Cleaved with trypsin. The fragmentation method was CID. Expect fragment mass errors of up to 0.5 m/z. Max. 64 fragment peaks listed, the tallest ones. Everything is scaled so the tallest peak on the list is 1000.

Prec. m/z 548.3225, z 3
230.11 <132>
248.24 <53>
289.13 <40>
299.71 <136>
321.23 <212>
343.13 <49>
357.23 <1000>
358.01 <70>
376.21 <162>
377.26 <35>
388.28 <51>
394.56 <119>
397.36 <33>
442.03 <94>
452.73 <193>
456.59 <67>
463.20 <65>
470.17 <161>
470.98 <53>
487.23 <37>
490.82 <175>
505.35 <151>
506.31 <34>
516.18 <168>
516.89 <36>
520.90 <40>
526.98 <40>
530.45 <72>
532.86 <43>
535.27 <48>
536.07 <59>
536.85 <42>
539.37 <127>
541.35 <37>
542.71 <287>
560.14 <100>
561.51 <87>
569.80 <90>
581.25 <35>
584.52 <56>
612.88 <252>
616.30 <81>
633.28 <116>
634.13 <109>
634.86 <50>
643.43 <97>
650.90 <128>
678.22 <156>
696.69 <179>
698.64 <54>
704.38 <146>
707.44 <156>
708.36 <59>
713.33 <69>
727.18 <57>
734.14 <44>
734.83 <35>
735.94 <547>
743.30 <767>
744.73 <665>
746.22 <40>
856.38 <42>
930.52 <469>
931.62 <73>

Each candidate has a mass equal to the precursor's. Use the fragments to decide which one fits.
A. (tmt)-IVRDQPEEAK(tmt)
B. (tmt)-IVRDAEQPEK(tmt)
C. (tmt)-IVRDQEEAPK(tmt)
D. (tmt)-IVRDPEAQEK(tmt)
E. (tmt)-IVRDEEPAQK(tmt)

Which one? D, (tmt)-IVRDPEAQEK(tmt). Tally of matched b and y ions: 11 for A, 12 for B, 9 for C, 14 for D and 10 for E.

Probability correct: 99%
Annotated peaks:
299.71	b3++
357.23	b4++
376.21	y1+
377.26	y1+ isotope
470.17	b6++
505.35	y2+
506.31	y2+ isotope
569.80	b8++
616.30	y3-NH3+
633.28	y3+
650.90	y9++
704.38	y4+
713.33	b4+
930.52	y6+
931.62	y6+ isotope